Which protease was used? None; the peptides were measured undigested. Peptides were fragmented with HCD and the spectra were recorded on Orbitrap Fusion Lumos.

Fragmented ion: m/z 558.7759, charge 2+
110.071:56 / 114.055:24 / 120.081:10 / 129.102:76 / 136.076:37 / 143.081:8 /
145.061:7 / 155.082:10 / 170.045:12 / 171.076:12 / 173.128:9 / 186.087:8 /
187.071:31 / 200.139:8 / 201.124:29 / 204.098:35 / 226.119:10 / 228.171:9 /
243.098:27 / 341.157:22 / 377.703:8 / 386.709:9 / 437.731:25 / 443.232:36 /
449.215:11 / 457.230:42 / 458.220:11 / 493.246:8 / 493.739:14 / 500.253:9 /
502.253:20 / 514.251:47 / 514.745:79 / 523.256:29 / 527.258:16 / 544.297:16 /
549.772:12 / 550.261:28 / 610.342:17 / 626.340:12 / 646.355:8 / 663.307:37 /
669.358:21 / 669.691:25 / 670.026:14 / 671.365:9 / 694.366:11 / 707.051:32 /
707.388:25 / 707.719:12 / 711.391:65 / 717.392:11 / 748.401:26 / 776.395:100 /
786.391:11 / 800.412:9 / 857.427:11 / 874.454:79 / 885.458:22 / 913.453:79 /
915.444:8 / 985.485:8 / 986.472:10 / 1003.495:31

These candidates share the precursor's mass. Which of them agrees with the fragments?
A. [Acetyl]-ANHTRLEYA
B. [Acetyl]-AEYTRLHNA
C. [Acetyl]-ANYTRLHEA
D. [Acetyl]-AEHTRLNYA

Option B. b and y ion matches: 4 for A, 15 for B, 4 for C and 7 for D.

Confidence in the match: confident
Peak identities: Imm-H at 110.07 | b1 at 114.06 | Imm-Y at 136.08 | y2-H2O at 186.09 | y2-NH3 at 187.07 | y2 at 204.10 | b2 at 243.10 | y3 at 341.16 | y7 2+ at 437.73 | b7 2+ at 457.23 | y8-H2O 2+ at 493.25 | y8-NH3 2+ at 493.74 | y8 2+ at 502.25 | b8 2+ at 514.25 | prec-H2O 2+ at 549.77 | prec-NH3 2+ at 550.26 | y5 at 610.34 | b5 at 663.31 | y6-NH3 at 694.37 | y6 at 711.39 | a6 at 748.40 | b6 at 776.40 | y7-NH3 at 857.43 | y7 at 874.45 | a7 at 885.46 | b7 at 913.45 | y8-H2O at 985.49 | y8-NH3 at 986.47 | y8 at 1003.50